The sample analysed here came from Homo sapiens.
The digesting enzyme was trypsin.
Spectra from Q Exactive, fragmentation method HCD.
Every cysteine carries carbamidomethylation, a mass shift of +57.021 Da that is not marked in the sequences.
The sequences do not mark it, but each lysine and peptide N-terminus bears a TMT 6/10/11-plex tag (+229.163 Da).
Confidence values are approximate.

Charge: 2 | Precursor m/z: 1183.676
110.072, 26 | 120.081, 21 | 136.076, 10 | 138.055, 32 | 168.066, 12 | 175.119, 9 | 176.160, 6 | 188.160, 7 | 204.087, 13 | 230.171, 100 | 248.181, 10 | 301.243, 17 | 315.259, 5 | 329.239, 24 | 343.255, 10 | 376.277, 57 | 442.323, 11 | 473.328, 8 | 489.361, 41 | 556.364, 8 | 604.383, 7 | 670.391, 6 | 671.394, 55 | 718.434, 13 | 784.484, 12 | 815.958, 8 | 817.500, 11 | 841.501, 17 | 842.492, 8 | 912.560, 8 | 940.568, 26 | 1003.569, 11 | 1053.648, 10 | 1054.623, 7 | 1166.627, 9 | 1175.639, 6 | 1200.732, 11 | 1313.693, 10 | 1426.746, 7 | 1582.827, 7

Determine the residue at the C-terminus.
Lysine, symbol K.

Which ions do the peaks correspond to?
[(376.28, "y1"), (489.36, "y2"), (604.38, "y3"), (718.43, "y4"), (817.50, "y5"), (1003.57, "y7"), (1166.63, "y8"), (1313.69, "y9"), (329.24, "b1"), (442.32, "b2"), (556.36, "b3"), (671.39, "b4"), (784.48, "b5"), (841.50, "b6"), (940.57, "b7"), (1053.65, "b8"), (1200.73, "b9"), (301.24, "a1"), (120.08, "immonium F"), (136.08, "immonium Y"), (230.17, "cleaved tag")]

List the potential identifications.
VLNDIGVIFYGEVNDIK (99%)